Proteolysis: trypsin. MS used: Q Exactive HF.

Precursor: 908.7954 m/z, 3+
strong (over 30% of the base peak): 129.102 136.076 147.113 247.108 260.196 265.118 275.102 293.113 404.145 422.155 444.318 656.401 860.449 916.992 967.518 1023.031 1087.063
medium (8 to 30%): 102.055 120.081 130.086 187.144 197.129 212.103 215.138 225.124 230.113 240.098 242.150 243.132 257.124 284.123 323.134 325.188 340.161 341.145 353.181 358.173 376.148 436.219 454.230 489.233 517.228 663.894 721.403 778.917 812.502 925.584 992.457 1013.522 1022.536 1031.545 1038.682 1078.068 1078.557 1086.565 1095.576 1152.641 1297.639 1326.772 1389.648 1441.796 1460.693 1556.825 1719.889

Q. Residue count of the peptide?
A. Number of residues: 23.

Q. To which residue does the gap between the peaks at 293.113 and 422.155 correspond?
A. Gap of 129.042 observed, consistent with residue mass 129.043 for glutamate (E).

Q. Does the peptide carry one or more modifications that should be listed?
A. No modification to report.

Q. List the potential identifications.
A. {"EYEIQQTLYDDSSNLLRPDAIIK": "secure"}

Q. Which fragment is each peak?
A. a1 at 102.055, y1-H2O at 129.102, y1-NH3 at 130.086, immonium Y at 136.076, y1 at 147.113, y3²⁺ at 187.144, internal TL-H2O at 197.129, internal QT-H2O at 212.103, internal TL at 215.138, internal EI-H2O at 225.124, internal QT at 230.113, internal IQ at 242.150, internal EI at 243.132, internal QQ at 257.124, y2 at 260.196, a2 at 265.118, b2-H2O at 275.102, internal PDA at 284.123, b2 at 293.113, internal QQT-H2O at 340.161, internal QQT at 358.173, b3-H2O at 404.145, b3 at 422.155, y4 at 444.318, b4-H2O at 517.228, y6 at 656.401, y12²⁺ at 663.894, y13²⁺ at 721.403, y14²⁺ at 778.917, y7 at 812.502, y15²⁺ at 860.449, y16²⁺ at 916.992, y8 at 925.584, y17²⁺ at 967.518, y18-H2O²⁺ at 1022.536, y18-NH3²⁺ at 1023.031, y18²⁺ at 1031.545, y19-H2O²⁺ at 1086.565, y19-NH3²⁺ at 1087.063, y19²⁺ at 1095.576, y12 at 1326.772, y13 at 1441.796, y14 at 1556.825, y15 at 1719.889

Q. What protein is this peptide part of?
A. RmuC domain protein (HCBAA847_1154, A0AAI8MMS1), residues 225 to 247.